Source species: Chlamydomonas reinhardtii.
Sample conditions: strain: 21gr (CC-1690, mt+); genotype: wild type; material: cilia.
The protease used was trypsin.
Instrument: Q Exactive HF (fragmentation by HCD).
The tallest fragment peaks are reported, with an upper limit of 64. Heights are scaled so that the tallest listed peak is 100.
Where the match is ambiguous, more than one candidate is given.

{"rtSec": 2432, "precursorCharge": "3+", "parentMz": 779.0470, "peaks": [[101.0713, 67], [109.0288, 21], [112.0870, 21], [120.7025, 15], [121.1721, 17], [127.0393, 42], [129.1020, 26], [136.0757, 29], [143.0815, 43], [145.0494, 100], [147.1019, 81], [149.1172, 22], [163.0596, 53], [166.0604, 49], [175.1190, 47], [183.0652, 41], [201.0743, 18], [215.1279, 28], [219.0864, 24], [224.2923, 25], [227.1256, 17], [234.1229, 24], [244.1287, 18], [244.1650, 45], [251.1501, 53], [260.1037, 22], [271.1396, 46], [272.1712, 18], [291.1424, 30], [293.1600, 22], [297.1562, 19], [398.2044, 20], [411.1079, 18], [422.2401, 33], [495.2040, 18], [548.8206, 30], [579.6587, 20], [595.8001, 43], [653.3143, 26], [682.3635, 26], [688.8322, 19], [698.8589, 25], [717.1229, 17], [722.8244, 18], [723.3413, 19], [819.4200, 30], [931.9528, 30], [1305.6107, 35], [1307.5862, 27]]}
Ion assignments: y1 +R at 175.1190; y6 at 682.3635; y7 +H at 819.4200; y12++ at 595.8001; y13 +N[+0.9840] at 1305.6107; y13++ at 653.3143; y14++ +A at 688.8322; y20++ at 931.9528; b2 +AA at 143.0815; b3 +Q at 271.1396; internal AAT at 244.1287; immonium Q at 101.0713; immonium R-NH3 at 112.0870
Interpretation: AAQMAATTAAAAN[+0.9840]GGSAVHHDAALR
Probability correct: 0.90
Mods: deamidation on N13
Mass error: +2.4 ppm
Explained intensity: 29%
Bond coverage: 9 of 24
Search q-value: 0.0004
Protein match: Uncharacterized protein (CHLRE_17g727550v5, A0A2K3CQR7)